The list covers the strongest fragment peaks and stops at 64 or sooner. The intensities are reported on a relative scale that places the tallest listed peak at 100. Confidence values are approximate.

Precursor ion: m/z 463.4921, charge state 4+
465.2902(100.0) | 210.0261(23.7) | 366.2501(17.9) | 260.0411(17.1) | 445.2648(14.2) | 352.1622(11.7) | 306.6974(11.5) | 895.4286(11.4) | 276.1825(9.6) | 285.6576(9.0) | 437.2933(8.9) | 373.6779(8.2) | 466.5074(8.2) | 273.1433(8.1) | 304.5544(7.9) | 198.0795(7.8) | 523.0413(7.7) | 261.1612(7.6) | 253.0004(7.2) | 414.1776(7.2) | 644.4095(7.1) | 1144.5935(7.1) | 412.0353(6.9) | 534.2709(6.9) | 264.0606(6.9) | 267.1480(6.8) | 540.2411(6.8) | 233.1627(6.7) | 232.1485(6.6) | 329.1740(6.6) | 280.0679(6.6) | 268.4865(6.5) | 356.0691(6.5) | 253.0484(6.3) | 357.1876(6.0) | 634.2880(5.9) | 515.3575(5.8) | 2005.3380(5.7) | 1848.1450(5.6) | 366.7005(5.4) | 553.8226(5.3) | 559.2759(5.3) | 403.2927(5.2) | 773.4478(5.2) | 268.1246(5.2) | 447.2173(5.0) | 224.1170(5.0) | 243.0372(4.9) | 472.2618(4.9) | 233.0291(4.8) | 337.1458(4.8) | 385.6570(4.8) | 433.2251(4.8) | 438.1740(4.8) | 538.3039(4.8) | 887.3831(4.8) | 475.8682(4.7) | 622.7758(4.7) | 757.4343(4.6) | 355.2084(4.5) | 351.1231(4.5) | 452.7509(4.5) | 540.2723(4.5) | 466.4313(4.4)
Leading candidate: ALFEHYGPYEELKVR
Estimated probability: 0.60
Lower-ranked matches: none in contention
Neutral mass: 1849.939 Da
Fragment ions: y4 (515.3575), y5 (644.4095), y6 (773.4478)

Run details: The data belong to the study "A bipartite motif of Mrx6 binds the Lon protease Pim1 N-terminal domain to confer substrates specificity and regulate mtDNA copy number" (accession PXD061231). The sample is from Saccharomyces cerevisiae. Sample conditions: material: mitochondria. Proteins were cut into peptides with trypsin. Measurements were performed with impact II as the instrument. The software merged each recognised isotope cluster into one peak at charge 1.